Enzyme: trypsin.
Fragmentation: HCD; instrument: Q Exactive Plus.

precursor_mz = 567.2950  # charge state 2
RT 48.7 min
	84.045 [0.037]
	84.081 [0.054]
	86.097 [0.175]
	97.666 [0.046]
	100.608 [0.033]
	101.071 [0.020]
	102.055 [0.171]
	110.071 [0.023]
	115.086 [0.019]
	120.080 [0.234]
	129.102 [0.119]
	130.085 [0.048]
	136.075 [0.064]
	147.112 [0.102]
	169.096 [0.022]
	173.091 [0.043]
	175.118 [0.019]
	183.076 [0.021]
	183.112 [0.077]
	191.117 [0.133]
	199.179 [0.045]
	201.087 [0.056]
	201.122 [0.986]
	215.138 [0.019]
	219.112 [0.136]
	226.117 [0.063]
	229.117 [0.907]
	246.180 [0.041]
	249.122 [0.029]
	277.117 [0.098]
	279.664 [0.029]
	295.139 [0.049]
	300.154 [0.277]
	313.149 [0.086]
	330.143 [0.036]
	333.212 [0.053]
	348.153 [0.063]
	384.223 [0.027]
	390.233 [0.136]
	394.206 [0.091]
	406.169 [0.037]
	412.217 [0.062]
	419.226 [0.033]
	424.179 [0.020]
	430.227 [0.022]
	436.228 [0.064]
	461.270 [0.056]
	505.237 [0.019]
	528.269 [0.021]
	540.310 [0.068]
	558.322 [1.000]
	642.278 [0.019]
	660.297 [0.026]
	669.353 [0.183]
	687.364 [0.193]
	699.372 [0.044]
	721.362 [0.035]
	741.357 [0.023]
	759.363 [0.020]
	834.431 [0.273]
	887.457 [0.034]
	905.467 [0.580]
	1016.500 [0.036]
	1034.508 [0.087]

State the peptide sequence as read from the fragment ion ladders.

Precursor m/z 567.2950 at 2+ works out to 1132.575 Da neutral mass.

y ladder, read from the C-terminal end, beginning with water plus a proton (19.018):
y1 147.112: +128.094 = K
y2 246.180: +99.068 = V
y3 333.212: +87.032 = S
y4 390.233: +57.021 = G
y5 461.270: +71.037 = A
y6 558.322: +97.052 = P
y7 687.364: +129.042 = E
y8 834.431: +147.067 = F
y9 905.467: +71.036 = A
y10 1034.508: +129.041 = E
Remainder from the last y ion to MH+: 99.07 = V

b-ion series, N-terminus onward, starting at 1.007 (a proton):
b2 229.117: +228.110 = a gap (could be D + L/I, or E + V, or M + P, in either order)
b3 300.154: +71.037 = A

VEAFEPAGSVK, calculated mass 1132.576 Da, is the peptide that was matched.

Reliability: very strong
Explained peaks: [(84.045, "immonium E-H2O"), (84.081, "immonium K-NH3"), (102.055, "immonium E"), (120.080, "immonium F"), (129.102, "y1-H2O"), (130.085, "y1-NH3"), (147.112, "y1"), (169.096, "PA internal"), (173.091, "EA-CO internal"), (183.076, "EA-H2O internal"), (191.117, "AF-CO internal"), (201.087, "EA internal"), (201.122, "a2"), (219.112, "AF internal"), (226.117, "PAG internal"), (229.117, "b2"), (246.180, "y2"), (249.122, "FE-CO internal"), (277.117, "FE internal"), (279.664, "y6++"), (300.154, "b3"), (313.149, "PAGS internal"), (330.143, "EAF-H2O internal"), (333.212, "y3"), (348.153, "EAF internal"), (390.233, "y4"), (412.217, "PAGSV internal"), (461.270, "y5"), (540.310, "y6-H2O"), (558.322, "y6"), (669.353, "y7-H2O"), (687.364, "y7"), (834.431, "y8"), (887.457, "y9-H2O"), (905.467, "y9"), (1016.500, "y10-H2O"), (1034.508, "y10")]